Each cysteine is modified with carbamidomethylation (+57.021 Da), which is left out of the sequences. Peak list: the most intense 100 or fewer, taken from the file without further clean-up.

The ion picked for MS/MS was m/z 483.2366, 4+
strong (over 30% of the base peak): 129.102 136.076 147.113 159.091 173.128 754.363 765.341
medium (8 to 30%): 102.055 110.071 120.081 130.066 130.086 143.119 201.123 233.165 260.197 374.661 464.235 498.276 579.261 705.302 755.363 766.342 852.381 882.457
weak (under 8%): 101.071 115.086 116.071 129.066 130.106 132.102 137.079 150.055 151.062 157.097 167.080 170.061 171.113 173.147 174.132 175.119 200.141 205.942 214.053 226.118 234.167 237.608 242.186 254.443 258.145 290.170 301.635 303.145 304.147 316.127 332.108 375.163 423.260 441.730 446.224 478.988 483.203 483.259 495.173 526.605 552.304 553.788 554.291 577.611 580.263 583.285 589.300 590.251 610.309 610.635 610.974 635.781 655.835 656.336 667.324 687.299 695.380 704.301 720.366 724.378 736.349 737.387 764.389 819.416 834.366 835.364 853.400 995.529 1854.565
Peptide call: TM(+15.99)NKEWQ(+0.98)LKSDEYLK
Probability correct: 90%
Mods: oxidation on M2 and deamidation on Q7; Molecular formula: C85H132N20O29S; Share of listed intensity explained: 38%; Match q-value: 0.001; Protein: Cytochrome c oxidase subunit 5A, mitochondrial (COX5A, P00424); Organism: Saccharomyces cerevisiae; Neutral mass: 1928.917 Da; Residues the ladder does not order: T1-E5, W6-Q7
Explained peaks: 102.06 is imm. E | 129.10 is y1-H2O | 130.09 is y1-NH3 | 130.11 is y1-H2O isotope | 136.08 is imm. Y | 137.08 is imm. Y isotope | 147.11 is y1 | 159.09 is imm. W | 237.61 is b4-NH3 2+ | 242.19 is y2-H2O | 260.20 is y2 | 301.64 is b5-H2O 2+ | 332.11 is int(SDE) | 423.26 is y3 | 441.73 is y7 2+ | 495.17 is int(SDEY) | 498.28 is y8 2+ | 552.30 is y4 | 553.79 is y9-H2O 2+ | 554.29 is y9-H2O 2+ isotope | 655.84 is y10 2+ | 656.34 is y10 2+ isotope | 667.32 is y5 | 736.35 is y6-H2O | 754.36 is y6 | 755.36 is y6 isotope | 882.46 is y7

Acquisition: Species: Saccharomyces cerevisiae. The study asks how assembly of respiratory complex IV and ATP synthase (complex V) is coordinated in yeast mitochondria, identifying the protein Mra1 as a brake on complex IV assembly. Mitochondria from wild-type and knockout yeast were analysed by complexome profiling (blue-native gel slices) and by differential label-free proteomics of triplicate mitochondrial preparations. The sample: material: mitochondria. The proteins were cleaved with trypsin. Which instrument? Orbitrap Exploris 480.